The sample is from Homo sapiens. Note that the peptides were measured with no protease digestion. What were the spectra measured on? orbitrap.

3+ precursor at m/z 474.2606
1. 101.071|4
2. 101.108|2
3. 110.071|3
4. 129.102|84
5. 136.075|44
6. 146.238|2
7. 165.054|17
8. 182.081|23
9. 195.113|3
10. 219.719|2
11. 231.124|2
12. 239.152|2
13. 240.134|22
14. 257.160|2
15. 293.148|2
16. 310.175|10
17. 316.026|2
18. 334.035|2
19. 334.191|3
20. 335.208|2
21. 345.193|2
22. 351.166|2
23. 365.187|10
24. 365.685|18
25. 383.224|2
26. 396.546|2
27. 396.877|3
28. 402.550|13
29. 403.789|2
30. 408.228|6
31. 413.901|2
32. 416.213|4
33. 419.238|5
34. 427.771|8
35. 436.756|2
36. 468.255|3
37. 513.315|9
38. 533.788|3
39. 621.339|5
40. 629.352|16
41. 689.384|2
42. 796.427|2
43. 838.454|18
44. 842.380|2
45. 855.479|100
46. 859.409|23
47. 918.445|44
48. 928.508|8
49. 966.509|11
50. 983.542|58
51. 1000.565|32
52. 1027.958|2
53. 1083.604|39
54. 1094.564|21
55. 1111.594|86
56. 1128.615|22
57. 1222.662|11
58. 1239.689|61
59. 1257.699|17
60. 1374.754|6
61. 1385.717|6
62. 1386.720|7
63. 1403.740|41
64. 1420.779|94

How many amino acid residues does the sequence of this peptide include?
Its length is 11 residues.

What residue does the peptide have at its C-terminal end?
Y, that is, tyrosine.

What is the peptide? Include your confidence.
RLKDRADQQKY
Posterior probability: 99%

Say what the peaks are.
* 855.479 = b7+
* 1111.594 = b9+
* 1239.689 = b10+
* 983.542 = b8+
* 136.075 = immonium Y
* 1083.604 = a9+
* 182.081 = y1+
* 1094.564 = b9-NH3+
* 838.454 = b7-NH3+
* 1222.662 = b10-NH3+
* 966.509 = b8-NH3+
* 310.175 = y2+
* 513.315 = b4+
* 419.238 = b7-H2O++
* 101.071 = immonium Q
* 468.255 = prec-H2O+++
* 257.160 = b4++
* 101.108 = immonium K
* 335.208 = b5++
* 293.148 = y2-NH3+

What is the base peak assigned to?
m/z 855.479 is assigned as b7+, that is, the first 7 residues (RLKDRAD), charge 1+.

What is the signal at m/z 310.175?
The signal at m/z 310.175 is annotated y2+: the last 2 residues (KY), charge 1+.